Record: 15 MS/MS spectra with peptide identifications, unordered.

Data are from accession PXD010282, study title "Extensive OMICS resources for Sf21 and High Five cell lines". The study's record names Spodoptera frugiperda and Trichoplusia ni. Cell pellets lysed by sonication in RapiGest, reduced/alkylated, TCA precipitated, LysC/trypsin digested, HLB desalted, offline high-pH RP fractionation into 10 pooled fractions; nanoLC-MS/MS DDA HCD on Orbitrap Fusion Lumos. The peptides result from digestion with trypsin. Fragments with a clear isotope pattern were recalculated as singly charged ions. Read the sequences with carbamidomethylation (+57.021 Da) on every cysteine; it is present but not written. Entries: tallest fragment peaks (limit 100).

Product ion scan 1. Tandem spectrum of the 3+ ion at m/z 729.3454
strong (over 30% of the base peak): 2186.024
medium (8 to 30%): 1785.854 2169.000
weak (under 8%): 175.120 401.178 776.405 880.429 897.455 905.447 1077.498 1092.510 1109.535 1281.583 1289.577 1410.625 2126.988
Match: REDKPRDPDGDEWQSVTR
Assignment confidence: 90%
Alternative assignments: n/a
Explained intensity: 91%; Backbone bonds with an ion: 6 of 17; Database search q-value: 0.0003; Organism: Trichoplusia ni; Measured neutral mass: 2185.014 Da
Assignments: y1 = 175.12, b3 = 401.18, y6 = 776.41, b7-NH3 = 880.43, b7 = 897.46, y7 = 905.45, y9 = 1077.50, b9-NH3 = 1092.51, b9 = 1109.54, b11 = 1281.58, y11 = 1289.58, b12 = 1410.63, y15 = 1785.85, p = 2186.02

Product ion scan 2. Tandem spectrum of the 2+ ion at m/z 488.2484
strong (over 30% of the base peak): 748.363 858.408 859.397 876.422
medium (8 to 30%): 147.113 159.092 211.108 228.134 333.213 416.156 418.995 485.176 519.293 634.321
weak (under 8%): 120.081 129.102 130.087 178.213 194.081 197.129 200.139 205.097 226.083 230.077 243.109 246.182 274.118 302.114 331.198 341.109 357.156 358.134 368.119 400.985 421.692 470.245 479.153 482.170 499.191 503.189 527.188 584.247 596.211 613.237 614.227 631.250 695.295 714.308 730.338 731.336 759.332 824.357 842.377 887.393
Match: VQNDWSVK
Assignment confidence: 99%
Alternative assignments: n/a
Explained intensity: 81%; Backbone bonds with an ion: 7 of 7; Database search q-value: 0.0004; Organism: Trichoplusia ni; Measured neutral mass: 974.482 Da
Assignments: y1-H2O = 129.10, y1-NH3 = 130.09, y1 = 147.11, imm W = 159.09, a2 = 200.14, b2-NH3 = 211.11, b2 = 228.13, int(ND) = 230.08, int(QN) = 243.11, y2 = 246.18, int(WS) = 274.12, int(DW) = 302.11, y3 = 333.21, int(QND) = 358.13, int(NDW) = 416.16, int(NDWS) = 503.19, y4 = 519.29, y5 = 634.32, y6-NH3 = 731.34, y6 = 748.36, y7-H2O = 858.41, y7-NH3 = 859.40, y7 = 876.42

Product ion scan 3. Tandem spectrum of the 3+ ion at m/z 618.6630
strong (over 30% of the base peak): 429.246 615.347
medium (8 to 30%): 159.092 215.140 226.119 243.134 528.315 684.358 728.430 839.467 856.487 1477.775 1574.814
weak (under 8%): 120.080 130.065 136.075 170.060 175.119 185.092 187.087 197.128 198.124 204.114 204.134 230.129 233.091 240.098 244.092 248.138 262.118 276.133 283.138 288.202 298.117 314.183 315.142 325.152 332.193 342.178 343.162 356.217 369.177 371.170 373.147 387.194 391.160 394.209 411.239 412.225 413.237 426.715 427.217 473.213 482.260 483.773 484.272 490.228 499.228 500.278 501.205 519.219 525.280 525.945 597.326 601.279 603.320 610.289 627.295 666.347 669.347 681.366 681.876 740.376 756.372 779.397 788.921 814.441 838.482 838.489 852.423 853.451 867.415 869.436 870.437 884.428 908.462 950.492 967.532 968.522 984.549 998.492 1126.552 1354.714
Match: IELGSPSWQQLSVPQGK
Assignment confidence: 99%
Alternative assignments: n/a
Explained intensity: 66%; Backbone bonds with an ion: 14 of 16; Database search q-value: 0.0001; Organism: Trichoplusia ni; Measured neutral mass: 1852.967 Da
Assignments: imm W = 159.09, int(SP) = 185.09, int(VP) = 197.13, int(PQ-CO) = 198.12, y2 = 204.13, a2 = 215.14, int(PQ) = 226.12, b2 = 243.13, int(PQG) = 283.14, y3-H2O = 314.18, y3 = 332.19, b3 = 356.22, int(PSW) = 371.17, b4 = 413.24, y4 = 429.25, b5-H2O = 482.26, y9-H2O++ = 483.77, int(PSWQ) = 499.23, y5 = 528.32, b6 = 597.33, y6 = 615.35, b7-H2O = 666.35, y12-NH3++ = 669.35, b7 = 684.36, y7 = 728.43, int(PSWQQL) = 740.38, y8-H2O = 838.48, y8-NH3 = 839.47, b8-H2O = 852.42, y8 = 856.49, b8 = 870.44, y9 = 984.55, b9 = 998.49, b10 = 1126.55, y12 = 1354.71

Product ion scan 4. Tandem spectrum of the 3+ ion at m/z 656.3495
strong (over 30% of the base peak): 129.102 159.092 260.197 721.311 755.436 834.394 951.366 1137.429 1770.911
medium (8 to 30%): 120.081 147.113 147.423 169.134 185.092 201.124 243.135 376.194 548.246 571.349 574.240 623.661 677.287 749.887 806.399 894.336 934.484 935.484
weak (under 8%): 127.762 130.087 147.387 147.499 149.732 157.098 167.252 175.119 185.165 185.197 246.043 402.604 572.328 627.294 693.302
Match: VPSSVELEDQKPSPVDLK
Assignment confidence: 90%
Alternative assignments: n/a
Explained intensity: 36%; Backbone bonds with an ion: 6 of 17; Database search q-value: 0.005; Organism: Trichoplusia ni; Measured neutral mass: 1966.027 Da
Assignments: y1-H2O = 129.10, y1-NH3 = 130.09, y1 = 147.11, a2 = 169.13, y2 = 260.20, y5 = 571.35, y7 = 755.44, y17++ = 934.48, y16 = 1770.91

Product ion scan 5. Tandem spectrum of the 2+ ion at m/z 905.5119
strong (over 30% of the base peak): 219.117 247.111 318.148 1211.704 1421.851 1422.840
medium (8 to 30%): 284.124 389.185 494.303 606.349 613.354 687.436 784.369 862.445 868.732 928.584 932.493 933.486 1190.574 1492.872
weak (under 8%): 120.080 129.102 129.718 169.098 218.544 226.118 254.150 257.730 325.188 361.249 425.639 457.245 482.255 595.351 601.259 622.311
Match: M[Oxidation]VAAPLPADGALALAATLK
Assignment confidence: 90%
Alternative assignments: n/a
Explained intensity: 66%; Backbone bonds with an ion: 7 of 18; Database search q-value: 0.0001; Organism: Trichoplusia ni; Measured neutral mass: 1809.009 Da
Assignments: y1-H2O = 129.10, int(AP) = 169.10, a2 = 219.12, b2 = 247.11, b3-CH4SO = 254.15, int(PAD) = 284.12, b3 = 318.15, b4-CH4SO = 325.19, y3 = 361.25, b4 = 389.19, y13++ = 606.35, y7 = 687.44, y10 = 928.58, y13 = 1211.70, y15 = 1421.85, y16 = 1492.87

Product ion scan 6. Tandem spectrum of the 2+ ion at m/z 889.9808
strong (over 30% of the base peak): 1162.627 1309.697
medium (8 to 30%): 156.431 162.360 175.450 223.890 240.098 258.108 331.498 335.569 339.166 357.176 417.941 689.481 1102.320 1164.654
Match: EQVIFPLIFTGMLDR
Assignment confidence: 90%
Alternative assignments: n/a
Explained intensity: 68%; Backbone bonds with an ion: 4 of 14; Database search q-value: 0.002; Organism: Trichoplusia ni; Measured neutral mass: 1777.947 Da
Assignments: b2-H2O = 240.10, b2 = 258.11, b3-H2O = 339.17, b3 = 357.18, y10 = 1162.63, y11 = 1309.70

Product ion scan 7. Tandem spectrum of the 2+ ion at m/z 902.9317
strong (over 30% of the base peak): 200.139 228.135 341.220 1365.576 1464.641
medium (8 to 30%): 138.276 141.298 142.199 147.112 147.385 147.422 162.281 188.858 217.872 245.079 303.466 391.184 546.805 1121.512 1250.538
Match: NLLVDENSNTNTVDEK
Assignment confidence: 90%
Alternative assignments: n/a
Explained intensity: 81%; Backbone bonds with an ion: 7 of 15; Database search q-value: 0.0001; Organism: Trichoplusia ni; Measured neutral mass: 1803.849 Da
Assignments: y1 = 147.11, a2 = 200.14, b2 = 228.14, int(DE) = 245.08, b3 = 341.22, y3 = 391.18, y10 = 1121.51, y11 = 1250.54, y12 = 1365.58, y13 = 1464.64

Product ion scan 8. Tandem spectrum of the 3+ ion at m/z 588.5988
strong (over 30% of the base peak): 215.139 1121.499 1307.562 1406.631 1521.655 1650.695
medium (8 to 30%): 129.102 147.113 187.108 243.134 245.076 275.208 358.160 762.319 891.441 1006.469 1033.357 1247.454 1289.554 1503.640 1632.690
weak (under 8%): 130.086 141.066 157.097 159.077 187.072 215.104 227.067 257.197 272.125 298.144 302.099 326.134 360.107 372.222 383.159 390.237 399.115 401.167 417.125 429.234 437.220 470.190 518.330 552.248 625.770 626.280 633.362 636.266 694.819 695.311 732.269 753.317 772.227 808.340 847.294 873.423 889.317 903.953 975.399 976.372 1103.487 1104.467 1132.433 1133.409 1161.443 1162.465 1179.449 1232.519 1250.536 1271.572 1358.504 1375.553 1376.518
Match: IEDVGEDDEEDKDKK
Assignment confidence: 98%
Alternative assignments: n/a
Explained intensity: 86%; Backbone bonds with an ion: 13 of 14; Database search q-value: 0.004; Organism: Trichoplusia ni; Measured neutral mass: 1762.775 Da
Assignments: y1-H2O = 129.10, y1-NH3 = 130.09, y1 = 147.11, int(VG) = 157.10, int(GE-CO) = 159.08, int(GE) = 187.07, y3-NH3++ = 187.11, int(DV) = 215.10, a2 = 215.14, int(ED-H2O) = 227.07, b2 = 243.13, int(ED) = 245.08, y2-H2O = 257.20, int(DVG) = 272.13, y2 = 275.21, int(GED) = 302.10, b3 = 358.16, y3-H2O = 372.22, y3 = 390.24, int(EDVG) = 401.17, int(GEDD) = 417.13, y7-H2O++ = 437.22, y4 = 518.33, y9-H2O++ = 552.25, y10++ = 625.77, y5 = 633.36, y12-H2O++ = 694.82, y12-NH3++ = 695.31, y7-H2O = 873.42, y7 = 891.44, y8 = 1006.47, y9-H2O = 1103.49, y9-NH3 = 1104.47, y9 = 1121.50, y10-H2O = 1232.52, y10 = 1250.54, y11-H2O = 1289.55, y11 = 1307.56, y12 = 1406.63, y13-H2O = 1503.64, y13 = 1521.66, y14-H2O = 1632.69, y14 = 1650.70

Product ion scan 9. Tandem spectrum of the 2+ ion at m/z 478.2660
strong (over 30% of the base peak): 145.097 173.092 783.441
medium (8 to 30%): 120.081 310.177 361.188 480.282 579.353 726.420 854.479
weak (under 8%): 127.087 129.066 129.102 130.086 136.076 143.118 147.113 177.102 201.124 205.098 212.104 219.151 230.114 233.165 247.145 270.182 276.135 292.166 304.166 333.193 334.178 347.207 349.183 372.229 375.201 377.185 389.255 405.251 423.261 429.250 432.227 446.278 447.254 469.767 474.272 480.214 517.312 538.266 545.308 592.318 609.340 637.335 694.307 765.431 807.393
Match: TAGFVGLYK
Assignment confidence: 99%
Alternative assignments: n/a
Explained intensity: 86%; Backbone bonds with an ion: 8 of 8; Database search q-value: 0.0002; Organism: Trichoplusia ni; Measured neutral mass: 954.517 Da
Assignments: imm F = 120.08, int(AG) = 129.07, y1-H2O = 129.10, y1-NH3 = 130.09, imm Y = 136.08, a2 = 145.10, y1 = 147.11, b2 = 173.09, int(GF-CO) = 177.10, int(GF) = 205.10, b3-H2O = 212.10, int(FV-CO) = 219.15, b3 = 230.11, int(FV) = 247.15, int(VGL) = 270.18, int(AGF) = 276.14, y2-H2O = 292.17, int(GFV) = 304.17, y2 = 310.18, int(GLY) = 334.18, int(GFVG) = 361.19, int(AGFV) = 375.20, b4 = 377.19, y3-H2O = 405.25, y3 = 423.26, y4 = 480.28, y5 = 579.35, y6 = 726.42, y7 = 783.44, y8 = 854.48

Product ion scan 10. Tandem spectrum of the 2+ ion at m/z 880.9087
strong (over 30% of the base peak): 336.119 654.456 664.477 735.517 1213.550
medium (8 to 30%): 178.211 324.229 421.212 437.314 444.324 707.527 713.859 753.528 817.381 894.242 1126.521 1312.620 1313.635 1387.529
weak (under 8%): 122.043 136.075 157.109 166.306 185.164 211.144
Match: YGDLVSTSNRFDGSDK
Assignment confidence: 90%
Alternative assignments: n/a
Explained intensity: 38%; Backbone bonds with an ion: 4 of 15; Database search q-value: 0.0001; Organism: Trichoplusia ni; Measured neutral mass: 1759.803 Da
Assignments: imm Y = 136.08, b3 = 336.12, y10 = 1126.52, y11 = 1213.55, y12 = 1312.62, y12 isotope = 1313.64

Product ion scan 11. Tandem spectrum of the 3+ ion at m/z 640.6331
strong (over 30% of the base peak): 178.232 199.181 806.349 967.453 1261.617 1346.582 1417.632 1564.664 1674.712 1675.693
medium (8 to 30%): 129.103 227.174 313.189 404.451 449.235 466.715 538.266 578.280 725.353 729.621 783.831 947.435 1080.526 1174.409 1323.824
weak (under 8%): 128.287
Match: LLEM[Oxidation]DFM[Oxidation]ELQQTYAR
Assignment confidence: 90%
Alternative assignments: n/a
Explained intensity: 37%; Backbone bonds with an ion: 5 of 14; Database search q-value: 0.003; Organism: Trichoplusia ni; Measured neutral mass: 1918.877 Da
Assignments: a2 = 199.18, b2 = 227.17, y9++ = 578.28, y11 = 1417.63, y12 = 1564.66, b13 = 1674.71, y13-H2O = 1675.69

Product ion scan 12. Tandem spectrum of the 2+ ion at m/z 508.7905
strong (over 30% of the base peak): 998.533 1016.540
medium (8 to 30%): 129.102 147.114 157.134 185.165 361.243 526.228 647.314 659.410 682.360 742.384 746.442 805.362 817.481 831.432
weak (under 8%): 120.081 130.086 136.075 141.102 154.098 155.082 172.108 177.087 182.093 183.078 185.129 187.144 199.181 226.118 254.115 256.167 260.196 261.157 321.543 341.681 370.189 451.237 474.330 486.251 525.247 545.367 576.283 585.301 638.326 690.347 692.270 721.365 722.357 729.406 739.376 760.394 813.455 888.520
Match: QAASNAITLK
Assignment confidence: 99%
Alternative assignments: n/a
Explained intensity: 32%; Backbone bonds with an ion: 9 of 9; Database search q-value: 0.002; Organism: Trichoplusia ni; Measured neutral mass: 1015.566 Da
Assignments: y1-H2O = 129.10, y1-NH3 = 130.09, y1 = 147.11, a2 = 172.11, b2-H2O = 182.09, b2-NH3 = 183.08, b3-NH3 = 254.12, y2 = 260.20, y3 = 361.24, y4 = 474.33, b6-H2O = 525.25, b6-NH3 = 526.23, y5 = 545.37, b7-H2O = 638.33, y6 = 659.41, b8-H2O = 739.38, y7 = 746.44, y8 = 817.48, y9 = 888.52

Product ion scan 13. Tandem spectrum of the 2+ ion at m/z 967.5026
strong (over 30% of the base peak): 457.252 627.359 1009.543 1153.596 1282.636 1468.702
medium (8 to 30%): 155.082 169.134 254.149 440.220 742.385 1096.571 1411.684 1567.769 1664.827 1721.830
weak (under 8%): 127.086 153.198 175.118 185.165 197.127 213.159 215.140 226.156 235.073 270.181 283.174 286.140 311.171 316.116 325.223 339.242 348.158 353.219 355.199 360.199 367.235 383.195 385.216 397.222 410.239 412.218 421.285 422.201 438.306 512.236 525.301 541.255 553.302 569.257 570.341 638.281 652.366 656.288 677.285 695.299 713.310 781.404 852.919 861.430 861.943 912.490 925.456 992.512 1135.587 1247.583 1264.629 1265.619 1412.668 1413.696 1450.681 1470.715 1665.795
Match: VIGPVGEEGSPGLDGIPGQR
Assignment confidence: 99%
Alternative assignments: n/a
Explained intensity: 89%; Backbone bonds with an ion: 16 of 19; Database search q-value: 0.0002; Organism: Trichoplusia ni; Measured neutral mass: 1932.991 Da
Assignments: int(GP-CO) = 127.09, int(GP) = 155.08, int(PV-CO) = 169.13, y1 = 175.12, a2 = 185.17, int(PV) = 197.13, b2 = 213.16, int(GPV) = 254.15, b3 = 270.18, int(VGE) = 286.14, int(GPVG) = 311.17, int(GEE) = 316.12, a4 = 339.24, int(SPGL) = 355.20, y3 = 360.20, b4 = 367.24, int(PVGE) = 383.20, y4-NH3 = 440.22, y4 = 457.25, int(PVGEE) = 512.24, y5-NH3 = 553.30, int(PVGEEG) = 569.26, y5 = 570.34, y6 = 627.36, b7 = 652.37, y7 = 742.39, b8 = 781.40, y18-NH3++ = 852.92, y18++ = 861.43, y9 = 912.49, b10 = 925.46, y10-NH3 = 992.51, y10 = 1009.54, y11 = 1096.57, y12-H2O = 1135.59, y12 = 1153.60, y13-H2O = 1264.63, y13-NH3 = 1265.62, y13 = 1282.64, y14 = 1411.68, y15-H2O = 1450.68, y15 = 1468.70, y16 = 1567.77, y17 = 1664.83, y18 = 1721.83

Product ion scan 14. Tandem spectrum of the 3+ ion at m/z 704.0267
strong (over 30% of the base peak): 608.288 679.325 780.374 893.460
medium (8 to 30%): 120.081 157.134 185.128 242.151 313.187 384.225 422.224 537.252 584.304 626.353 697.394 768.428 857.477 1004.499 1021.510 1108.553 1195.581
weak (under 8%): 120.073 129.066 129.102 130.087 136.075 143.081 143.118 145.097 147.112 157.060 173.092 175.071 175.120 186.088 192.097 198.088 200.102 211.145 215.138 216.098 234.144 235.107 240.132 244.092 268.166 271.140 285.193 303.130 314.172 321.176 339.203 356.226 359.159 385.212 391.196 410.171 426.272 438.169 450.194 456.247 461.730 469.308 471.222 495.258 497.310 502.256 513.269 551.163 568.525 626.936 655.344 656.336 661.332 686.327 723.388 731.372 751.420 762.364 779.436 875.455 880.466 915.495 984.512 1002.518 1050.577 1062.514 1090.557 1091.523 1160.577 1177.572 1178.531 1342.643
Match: ALGAALEAAFSSQLTAADTSSK
Assignment confidence: 99%
Alternative assignments: n/a
Explained intensity: 81%; Backbone bonds with an ion: 20 of 21; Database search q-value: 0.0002; Organism: Trichoplusia ni; Measured neutral mass: 2109.058 Da
Assignments: imm F = 120.08, int(GA) = 129.07, y1-H2O = 129.10, y1-NH3 = 130.09, int(AA) = 143.08, int(TA-CO) = 145.10, y1 = 147.11, int(SS-H2O) = 157.06, a2 = 157.13, int(TA) = 173.09, int(SS) = 175.07, b2 = 185.13, int(SQ-H2O) = 198.09, int(GAA) = 200.10, int(LT) = 215.14, int(SQ) = 216.10, y2 = 234.14, int(FS) = 235.11, b3 = 242.15, a4 = 285.19, int(SSQ) = 303.13, b4 = 313.19, int(ALE) = 314.17, y3 = 321.18, int(TAAD) = 359.16, b5 = 384.23, y4 = 422.22, b6 = 497.31, y10-H2O++ = 502.26, y5 = 537.25, y6 = 608.29, b7 = 626.35, y7 = 679.33, b8 = 697.39, y8-H2O = 762.36, b9 = 768.43, y8 = 780.37, y9-H2O = 875.46, y9 = 893.46, b10 = 915.50, b11-H2O = 984.51, b11 = 1002.52, y10-NH3 = 1004.50, y10 = 1021.51, y11-NH3 = 1091.52, y11 = 1108.55, y12-H2O = 1177.57, y12 = 1195.58, y13 = 1342.64

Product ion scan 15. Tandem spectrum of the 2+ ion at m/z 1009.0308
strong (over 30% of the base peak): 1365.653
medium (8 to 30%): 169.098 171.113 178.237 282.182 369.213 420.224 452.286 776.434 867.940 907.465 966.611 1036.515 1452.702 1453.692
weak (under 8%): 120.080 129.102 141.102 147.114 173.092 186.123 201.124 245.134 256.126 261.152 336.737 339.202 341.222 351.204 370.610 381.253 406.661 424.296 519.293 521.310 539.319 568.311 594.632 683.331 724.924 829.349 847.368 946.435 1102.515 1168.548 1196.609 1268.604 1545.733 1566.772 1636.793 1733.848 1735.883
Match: VALPALSPTMEMGSIVSWK
Assignment confidence: 99%
Alternative assignments: n/a
Explained intensity: 73%; Backbone bonds with an ion: 13 of 18; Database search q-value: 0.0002; Organism: Trichoplusia ni; Measured neutral mass: 2016.047 Da
Assignments: y1-H2O = 129.10, int(PA-CO) = 141.10, y1 = 147.11, int(PA) = 169.10, b2 = 171.11, int(LS) = 201.12, int(ALP) = 282.18, int(PALS) = 369.21, b4 = 381.25, y3 = 420.22, b5 = 452.29, y4 = 519.29, y12++ = 683.33, y7 = 776.43, y8 = 907.47, y9 = 1036.52, y11 = 1268.60, y12 = 1365.65, y13 = 1452.70, y13 isotope = 1453.69, y15 = 1636.79, y16 = 1733.85